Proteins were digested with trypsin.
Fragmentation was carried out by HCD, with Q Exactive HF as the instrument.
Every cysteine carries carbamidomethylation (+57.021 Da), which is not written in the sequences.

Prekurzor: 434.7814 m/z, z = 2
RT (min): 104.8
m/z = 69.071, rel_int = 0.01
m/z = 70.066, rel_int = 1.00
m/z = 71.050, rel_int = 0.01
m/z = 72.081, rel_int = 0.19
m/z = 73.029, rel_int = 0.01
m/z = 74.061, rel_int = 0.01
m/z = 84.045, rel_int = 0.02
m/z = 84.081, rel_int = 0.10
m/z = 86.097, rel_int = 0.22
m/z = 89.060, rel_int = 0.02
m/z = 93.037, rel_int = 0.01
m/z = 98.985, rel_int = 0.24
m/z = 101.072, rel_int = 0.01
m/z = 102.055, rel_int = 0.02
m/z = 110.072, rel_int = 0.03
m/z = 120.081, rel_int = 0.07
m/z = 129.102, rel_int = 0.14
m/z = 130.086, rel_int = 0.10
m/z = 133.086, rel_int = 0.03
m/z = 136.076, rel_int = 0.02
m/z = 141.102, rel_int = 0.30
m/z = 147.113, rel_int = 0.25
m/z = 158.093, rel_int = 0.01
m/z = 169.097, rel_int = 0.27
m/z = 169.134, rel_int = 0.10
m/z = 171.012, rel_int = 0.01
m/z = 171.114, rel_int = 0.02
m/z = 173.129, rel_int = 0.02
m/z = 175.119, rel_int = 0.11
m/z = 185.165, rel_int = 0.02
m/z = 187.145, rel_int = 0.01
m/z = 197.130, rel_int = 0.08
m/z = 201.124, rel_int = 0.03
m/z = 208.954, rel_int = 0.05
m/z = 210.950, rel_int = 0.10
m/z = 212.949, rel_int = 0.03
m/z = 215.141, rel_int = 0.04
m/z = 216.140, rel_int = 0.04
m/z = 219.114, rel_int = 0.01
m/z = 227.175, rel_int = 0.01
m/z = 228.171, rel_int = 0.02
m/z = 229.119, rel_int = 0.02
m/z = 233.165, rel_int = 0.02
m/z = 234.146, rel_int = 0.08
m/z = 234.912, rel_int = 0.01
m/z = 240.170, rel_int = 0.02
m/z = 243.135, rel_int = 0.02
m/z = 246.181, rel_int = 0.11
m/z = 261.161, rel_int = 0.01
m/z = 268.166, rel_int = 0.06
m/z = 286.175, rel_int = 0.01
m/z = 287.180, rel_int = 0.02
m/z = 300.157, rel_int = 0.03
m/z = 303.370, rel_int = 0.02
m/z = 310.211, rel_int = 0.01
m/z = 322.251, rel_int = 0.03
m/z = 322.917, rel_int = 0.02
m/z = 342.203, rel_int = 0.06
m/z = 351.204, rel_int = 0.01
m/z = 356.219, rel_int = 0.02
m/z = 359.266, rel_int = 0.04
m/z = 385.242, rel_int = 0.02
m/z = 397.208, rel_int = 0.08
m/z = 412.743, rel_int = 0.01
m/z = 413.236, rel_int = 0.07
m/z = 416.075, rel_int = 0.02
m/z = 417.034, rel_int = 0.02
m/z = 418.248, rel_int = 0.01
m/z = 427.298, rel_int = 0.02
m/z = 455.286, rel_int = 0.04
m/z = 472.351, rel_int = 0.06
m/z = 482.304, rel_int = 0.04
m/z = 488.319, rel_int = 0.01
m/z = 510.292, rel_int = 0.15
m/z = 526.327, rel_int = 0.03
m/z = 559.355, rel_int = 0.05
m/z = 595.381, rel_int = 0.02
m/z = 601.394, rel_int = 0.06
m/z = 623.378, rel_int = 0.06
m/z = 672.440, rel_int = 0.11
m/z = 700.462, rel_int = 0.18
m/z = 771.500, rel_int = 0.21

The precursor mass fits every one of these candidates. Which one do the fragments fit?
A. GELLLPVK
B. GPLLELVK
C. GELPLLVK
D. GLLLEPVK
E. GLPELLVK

Choose E, GLPELLVK.

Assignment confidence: 99%
Fragment matches:
| m/z | ion |
|---|---|
| 70.07 | P immonium |
| 72.08 | V immonium |
| 84.05 | E-H2O immonium |
| 84.08 | K-NH3 immonium |
| 86.10 | L/I immonium |
| 102.06 | E immonium |
| 129.10 | y1-H2O |
| 130.09 | y1-NH3 |
| 147.11 | y1 |
| 171.11 | b2 |
| 215.14 | EL-CO internal |
| 227.18 | LL internal |
| 228.17 | y2-H2O |
| 240.17 | a3 |
| 243.14 | EL internal |
| 246.18 | y2 |
| 268.17 | b3 |
| 356.22 | ELL internal |
| 359.27 | y3 |
| 397.21 | b4 |
| 455.29 | ELLV internal |
| 472.35 | y4 |
| 510.29 | b5 |
| 595.38 | a6 |
| 601.39 | y5 |
| 623.38 | b6 |